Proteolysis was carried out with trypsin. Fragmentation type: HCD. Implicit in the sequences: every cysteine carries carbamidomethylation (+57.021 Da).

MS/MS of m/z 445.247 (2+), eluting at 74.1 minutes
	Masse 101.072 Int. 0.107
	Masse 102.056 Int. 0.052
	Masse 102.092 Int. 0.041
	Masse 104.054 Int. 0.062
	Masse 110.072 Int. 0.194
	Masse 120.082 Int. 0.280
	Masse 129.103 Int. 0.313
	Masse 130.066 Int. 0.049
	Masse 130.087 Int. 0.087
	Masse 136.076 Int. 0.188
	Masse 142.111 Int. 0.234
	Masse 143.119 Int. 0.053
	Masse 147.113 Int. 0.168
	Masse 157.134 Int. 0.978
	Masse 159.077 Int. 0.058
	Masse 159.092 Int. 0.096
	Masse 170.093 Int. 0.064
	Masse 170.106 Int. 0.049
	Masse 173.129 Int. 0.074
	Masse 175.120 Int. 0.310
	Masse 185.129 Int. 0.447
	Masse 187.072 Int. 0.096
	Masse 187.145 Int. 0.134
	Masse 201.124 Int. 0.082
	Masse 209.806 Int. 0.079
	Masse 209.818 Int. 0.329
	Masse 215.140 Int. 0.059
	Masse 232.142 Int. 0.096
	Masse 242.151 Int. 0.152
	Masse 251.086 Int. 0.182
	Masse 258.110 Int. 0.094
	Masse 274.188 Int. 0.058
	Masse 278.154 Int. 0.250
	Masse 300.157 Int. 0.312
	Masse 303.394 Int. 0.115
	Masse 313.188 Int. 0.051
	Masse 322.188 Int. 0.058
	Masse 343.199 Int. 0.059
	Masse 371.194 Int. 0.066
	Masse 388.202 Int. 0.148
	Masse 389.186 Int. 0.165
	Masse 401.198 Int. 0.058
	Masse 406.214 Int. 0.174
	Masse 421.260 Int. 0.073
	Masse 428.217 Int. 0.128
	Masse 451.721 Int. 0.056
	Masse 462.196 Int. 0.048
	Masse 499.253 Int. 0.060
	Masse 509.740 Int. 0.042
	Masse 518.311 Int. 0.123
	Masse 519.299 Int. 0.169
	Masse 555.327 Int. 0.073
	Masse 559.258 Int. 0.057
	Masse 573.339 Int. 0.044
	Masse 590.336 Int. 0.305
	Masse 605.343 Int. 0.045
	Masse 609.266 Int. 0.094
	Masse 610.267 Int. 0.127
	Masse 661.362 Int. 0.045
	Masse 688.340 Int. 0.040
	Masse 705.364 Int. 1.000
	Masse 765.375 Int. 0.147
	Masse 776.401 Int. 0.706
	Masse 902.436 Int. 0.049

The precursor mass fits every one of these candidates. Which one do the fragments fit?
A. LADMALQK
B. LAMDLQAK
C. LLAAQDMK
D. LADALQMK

D. Matched b and y ion counts: 6 for A, 4 for B, 3 for C and 10 for D.

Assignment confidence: 99%
Assignments: immonium Q (101.072), immonium M (104.054), y1-H2O (129.103), y1-NH3 (130.087), y1 (147.113), a2 (157.134), internal AD-CO (159.077), b2 (185.129), internal AD (187.072), internal LQ (242.151), internal ADA (258.110), y2 (278.154), b3 (300.157), internal ALQ (313.188), a4 (343.199), b4 (371.194), y3-H2O (388.202), y3-NH3 (389.186), y3 (406.214), internal DALQ (428.217), y4 (519.299), y5 (590.336), y6-NH3 (688.340), y6 (705.364), y7 (776.401)
Likely co-fragmented peptide: NMSVHCSPVFR, charge 3, m/z 445.21; its peaks: y1 (175.120), y2 (322.188), y3 (421.260), y4 (518.311), y5 (605.343), y6 (765.375), y7 (902.436)